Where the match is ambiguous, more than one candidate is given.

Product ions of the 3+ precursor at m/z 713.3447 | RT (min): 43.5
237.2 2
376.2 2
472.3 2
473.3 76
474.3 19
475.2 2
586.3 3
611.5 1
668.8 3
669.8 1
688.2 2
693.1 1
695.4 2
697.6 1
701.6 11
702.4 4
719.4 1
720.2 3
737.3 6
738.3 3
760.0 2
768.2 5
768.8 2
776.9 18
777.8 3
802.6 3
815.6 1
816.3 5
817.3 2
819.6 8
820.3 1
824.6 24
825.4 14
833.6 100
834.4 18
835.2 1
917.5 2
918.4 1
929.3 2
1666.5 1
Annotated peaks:
b15 2+	833.6
y2	473.3
b15-H2O 2+ or b15-NH3 2+	824.6
y2 13C	474.3
b14 2+	776.9
y11 2+	701.6
b6	737.3
b12 2+	668.8
b6-NH3	720.2
b6 13C	738.3
y5	802.6
y3	586.3
y1	376.2
y6	917.5
y6 13C	918.4
Likeliest peptide: QHLENDPGSNEDTDIPK(tmt) (99%)
Modified residues: a TMT 6/10/11-plex tag on K17
Molecular formula: C86[13C]4H141N24[15N]O35
Calculated mass: 2137.0126 Da
Precursor mass error: -0.2 ppm
Share of listed intensity explained: 76%
Bonds covered: 6 of 16
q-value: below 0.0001
Protein match: Thioredoxin-like protein 1 (TXNL1, O43396)
Organism: Homo sapiens
Measured neutral mass: 2137.012 Da

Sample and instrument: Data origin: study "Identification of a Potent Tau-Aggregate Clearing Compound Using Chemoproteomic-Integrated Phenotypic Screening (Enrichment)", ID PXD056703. Derived from Homo sapiens. Sample details: strain: SH-SY5Y; material: cell lysate; extract: streptavidin enrichment of probe-labelled proteins. The proteins underwent trypsin digestion. Fragmentation was carried out by CID, with Orbitrap Fusion Lumos as the instrument. Low-resolution MS/MS; allow 0.5 m/z on fragment masses.